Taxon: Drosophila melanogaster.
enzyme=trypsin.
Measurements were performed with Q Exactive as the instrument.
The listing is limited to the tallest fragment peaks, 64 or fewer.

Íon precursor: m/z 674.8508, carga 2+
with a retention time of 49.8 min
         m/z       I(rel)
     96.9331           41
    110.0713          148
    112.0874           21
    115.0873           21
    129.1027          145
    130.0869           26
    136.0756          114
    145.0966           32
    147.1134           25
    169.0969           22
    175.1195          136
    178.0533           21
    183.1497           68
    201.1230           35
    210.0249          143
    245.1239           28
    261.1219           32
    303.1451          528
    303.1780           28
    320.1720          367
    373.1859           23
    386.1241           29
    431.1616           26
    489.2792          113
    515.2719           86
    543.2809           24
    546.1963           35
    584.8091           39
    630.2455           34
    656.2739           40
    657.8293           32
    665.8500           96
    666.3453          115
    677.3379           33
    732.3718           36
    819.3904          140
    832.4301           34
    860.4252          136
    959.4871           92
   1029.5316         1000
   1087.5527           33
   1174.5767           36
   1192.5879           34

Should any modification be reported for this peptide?
No, none to report.

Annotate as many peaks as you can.
y(1) +R = 175.12, y(4) +VQS = 489.28, y(6) +NE = 732.37, y(7) +S = 819.39, y(9) +PI = 1029.53, y(9)^2 = 515.27, b(2) +YR = 320.17, b(7) = 860.43, b(8) +V = 959.49, b(9) +Q = 1087.55, b(10) +S = 1174.58, y(2)-NH3 = 245.12, y(3)-NH3 = 373.19, y(10)-NH3^2 = 584.81, b(2)-NH3 = 303.15, a(7) = 832.43, p-H2O^2 = 665.85, p-NH3^2 = 666.35, int IS = 201.12, imm. R-NH3 = 112.09, imm. Y = 136.08

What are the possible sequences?
YRPISNEVQSR
Confidence in the match: 99%
Other candidates: nothing close

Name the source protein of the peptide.
Phenoloxidase 2 (PPO2, Q9V521), residues 40 to 50.

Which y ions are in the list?
y1, y4, y6, y7 and y9.

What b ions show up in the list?
b2, b7, b8, b9 and b10.